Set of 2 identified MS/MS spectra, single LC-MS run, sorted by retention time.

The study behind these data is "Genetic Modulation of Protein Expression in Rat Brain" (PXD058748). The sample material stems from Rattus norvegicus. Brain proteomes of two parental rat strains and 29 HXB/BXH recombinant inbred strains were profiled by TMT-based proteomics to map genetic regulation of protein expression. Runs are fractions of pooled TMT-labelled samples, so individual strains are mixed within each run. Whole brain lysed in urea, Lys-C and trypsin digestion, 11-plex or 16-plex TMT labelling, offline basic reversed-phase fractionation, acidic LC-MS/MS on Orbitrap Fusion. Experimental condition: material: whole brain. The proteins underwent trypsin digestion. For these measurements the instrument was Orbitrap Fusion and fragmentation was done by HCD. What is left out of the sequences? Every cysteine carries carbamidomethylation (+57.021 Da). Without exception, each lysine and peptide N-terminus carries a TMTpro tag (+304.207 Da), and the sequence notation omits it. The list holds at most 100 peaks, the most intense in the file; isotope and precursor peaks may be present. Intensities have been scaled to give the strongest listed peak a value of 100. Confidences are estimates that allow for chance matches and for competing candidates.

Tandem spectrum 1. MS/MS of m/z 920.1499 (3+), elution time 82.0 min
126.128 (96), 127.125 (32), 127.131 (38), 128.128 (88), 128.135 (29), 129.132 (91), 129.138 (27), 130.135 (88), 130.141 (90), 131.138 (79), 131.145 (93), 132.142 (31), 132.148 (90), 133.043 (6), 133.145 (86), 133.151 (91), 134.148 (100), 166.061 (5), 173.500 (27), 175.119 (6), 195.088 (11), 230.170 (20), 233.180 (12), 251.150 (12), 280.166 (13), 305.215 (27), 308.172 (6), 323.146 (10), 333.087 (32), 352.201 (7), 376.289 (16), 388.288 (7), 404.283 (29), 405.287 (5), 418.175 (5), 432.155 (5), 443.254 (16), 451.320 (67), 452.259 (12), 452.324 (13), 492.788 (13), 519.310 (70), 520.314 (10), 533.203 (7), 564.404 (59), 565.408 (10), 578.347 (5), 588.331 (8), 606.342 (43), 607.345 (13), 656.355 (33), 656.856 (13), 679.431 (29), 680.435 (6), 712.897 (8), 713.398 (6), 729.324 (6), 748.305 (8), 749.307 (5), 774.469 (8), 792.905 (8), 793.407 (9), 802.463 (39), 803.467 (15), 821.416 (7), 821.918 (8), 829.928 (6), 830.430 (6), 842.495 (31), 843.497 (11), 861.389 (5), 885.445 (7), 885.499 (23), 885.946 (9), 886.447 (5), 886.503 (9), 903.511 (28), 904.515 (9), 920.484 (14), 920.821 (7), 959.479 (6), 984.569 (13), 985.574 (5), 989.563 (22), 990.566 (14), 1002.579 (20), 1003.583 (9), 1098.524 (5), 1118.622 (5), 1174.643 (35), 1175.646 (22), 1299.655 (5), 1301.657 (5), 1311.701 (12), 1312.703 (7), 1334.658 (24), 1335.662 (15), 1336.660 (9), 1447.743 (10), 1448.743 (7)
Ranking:
#1 VDSPVTVCGDIHGQFYDLK (99%)
Modifications: only the fixed ones; Monoisotopic mass: 2757.4293 Da; Protein: Serine/threonine-protein phosphatase 4 catalytic subunit (Ppp4c, Q5BJ92); Location: 45-63
Marked peaks: reporter at 126.13 | reporter at 127.13 | reporter at 127.13 | reporter at 128.13 | reporter at 128.14 | reporter at 129.13 | reporter at 129.14 | reporter at 130.14 | reporter at 130.14 | reporter at 131.14 | reporter at 131.15 | reporter at 132.14 | reporter at 132.15 | imm(C(cam)) at 133.04 | reporter at 133.15 | reporter at 133.15 | reporter at 134.15 | int. HG at 195.09 | int. IH at 251.15 | cleaved tag at 305.22 | int. IHG at 308.17 | int. HGQ at 323.15 | int. CGD at 333.09 | a1+ at 376.29 | b1+ at 404.28 | b1+ isotope at 405.29 | int. TVCG at 418.18 | int. VCGD at 432.16 | y1+ at 451.32 | y1+ isotope at 452.32 | b2+ at 519.31 | b2+ isotope at 520.31 | y2+ at 564.40 | y2+ isotope at 565.41 | a3+ at 578.35 | b3-H2O+ at 588.33 | b3+ at 606.34 | b3+ isotope at 607.35 | y8++ at 656.36 | y8++ isotope at 656.86 | y3+ at 679.43 | y3+ isotope at 680.44 | y9++ at 712.90 | y9++ isotope at 713.40 | a5+ at 774.47 | b12++ at 792.91 | b12++ isotope at 793.41 | b5+ at 802.46 | b5+ isotope at 803.47 | b13++ at 821.42 | b13++ isotope at 821.92 | y4+ at 842.50 | y4+ isotope at 843.50 | b14++ at 885.45 | b6-H2O+ at 885.50 | b14++ isotope at 885.95 | b14++ 2nd isotope at 886.45 | b6-H2O+ isotope at 886.50 | b6+ at 903.51 | b6+ isotope at 904.52 | b7-H2O+ at 984.57 | b7-H2O+ isotope at 985.57 | y5+ at 989.56 | y5+ isotope at 990.57 | b7+ at 1002.58 | b7+ isotope at 1003.58 | y7+ at 1174.64 | y7+ isotope at 1175.65 | y8+ at 1311.70 | y8+ isotope at 1312.70 | b10+ at 1334.66 | b10+ isotope at 1335.66 | b10+ 2nd isotope at 1336.66 | b11+ at 1447.74 | b11+ isotope at 1448.74

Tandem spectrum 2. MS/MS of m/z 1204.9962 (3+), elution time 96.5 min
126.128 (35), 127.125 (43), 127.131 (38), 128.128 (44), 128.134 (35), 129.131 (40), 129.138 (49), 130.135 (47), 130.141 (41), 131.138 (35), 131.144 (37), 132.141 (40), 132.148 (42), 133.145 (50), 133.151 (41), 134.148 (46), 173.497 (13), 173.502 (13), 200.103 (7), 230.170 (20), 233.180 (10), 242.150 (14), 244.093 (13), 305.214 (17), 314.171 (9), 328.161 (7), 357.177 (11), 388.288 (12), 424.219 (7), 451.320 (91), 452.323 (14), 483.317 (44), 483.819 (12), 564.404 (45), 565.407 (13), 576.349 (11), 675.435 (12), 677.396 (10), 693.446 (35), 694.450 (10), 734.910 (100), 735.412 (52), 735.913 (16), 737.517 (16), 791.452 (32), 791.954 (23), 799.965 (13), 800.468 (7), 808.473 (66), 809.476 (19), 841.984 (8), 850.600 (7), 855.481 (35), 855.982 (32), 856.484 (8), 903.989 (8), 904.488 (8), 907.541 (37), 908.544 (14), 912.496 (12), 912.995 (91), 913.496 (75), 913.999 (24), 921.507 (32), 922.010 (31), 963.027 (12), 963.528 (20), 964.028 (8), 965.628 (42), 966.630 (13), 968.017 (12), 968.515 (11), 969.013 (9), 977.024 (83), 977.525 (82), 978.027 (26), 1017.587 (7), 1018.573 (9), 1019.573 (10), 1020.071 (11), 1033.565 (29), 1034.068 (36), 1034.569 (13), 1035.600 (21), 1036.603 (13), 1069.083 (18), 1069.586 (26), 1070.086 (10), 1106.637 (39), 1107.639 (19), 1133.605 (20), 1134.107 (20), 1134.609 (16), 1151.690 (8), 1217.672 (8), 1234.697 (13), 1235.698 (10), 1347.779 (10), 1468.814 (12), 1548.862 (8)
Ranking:
#1 KLDGETTDLQDQIAELQAQVDELK (99%)
Modifications: only the fixed ones; Monoisotopic mass: 3611.9716 Da; Protein: Myosin-10 (Myh10, Q9JLT0); Location: 1059-1082
Marked peaks: reporter at 126.13 | reporter at 127.13 | reporter at 127.13 | reporter at 128.13 | reporter at 128.13 | reporter at 129.13 | reporter at 129.14 | reporter at 130.14 | reporter at 130.14 | reporter at 131.14 | reporter at 131.14 | reporter at 132.14 | reporter at 132.15 | reporter at 133.15 | reporter at 133.15 | reporter at 134.15 | int. QA at 200.10 | int. LQ at 242.15 | int. QD at 244.09 | cleaved tag at 305.21 | int. IAE at 314.17 | int. QAQ at 328.16 | int. DLQ at 357.18 | y1+ at 451.32 | y1+ isotope at 452.32 | b3++ at 483.32 | b3++ isotope at 483.82 | y2+ at 564.40 | y2+ isotope at 565.41 | b5++ at 576.35 | y3-H2O+ at 675.44 | b7++ at 677.40 | y3+ at 693.45 | y3+ isotope at 694.45 | b8++ at 734.91 | b8++ isotope at 735.41 | b8++ 2nd isotope at 735.91 | b1+ at 737.52 | b9++ at 791.45 | b9++ isotope at 791.95 | y4+ at 808.47 | y4+ isotope at 809.48 | b2+ at 850.60 | b10++ at 855.48 | b10++ isotope at 855.98 | b10++ 2nd isotope at 856.48 | b11-H2O++ at 903.99 | b11-H2O++ isotope at 904.49 | y5+ at 907.54 | y5+ isotope at 908.54 | b11++ at 913.00 | b11++ isotope at 913.50 | b11++ 2nd isotope at 914.00 | b3+ at 965.63 | b3+ isotope at 966.63 | b12-H2O++ at 968.02 | b12-H2O++ isotope at 968.52 | b12-H2O++ 2nd isotope at 969.01 | b12++ at 977.02 | b12++ isotope at 977.53 | b12++ 2nd isotope at 978.03 | y6-H2O+ at 1017.59 | y6-NH3+ at 1018.57 | y6-NH3+ isotope at 1019.57 | b13++ at 1033.57 | b13++ isotope at 1034.07 | b13++ 2nd isotope at 1034.57 | y6+ at 1035.60 | y6+ isotope at 1036.60 | b14++ at 1069.08 | b14++ isotope at 1069.59 | b14++ 2nd isotope at 1070.09 | y7+ at 1106.64 | y7+ isotope at 1107.64 | b15++ at 1133.61 | b15++ isotope at 1134.11 | b15++ 2nd isotope at 1134.61 | b5+ at 1151.69 | y8-NH3+ at 1217.67 | y8+ at 1234.70 | y8+ isotope at 1235.70 | y9+ at 1347.78 | b8+ at 1468.81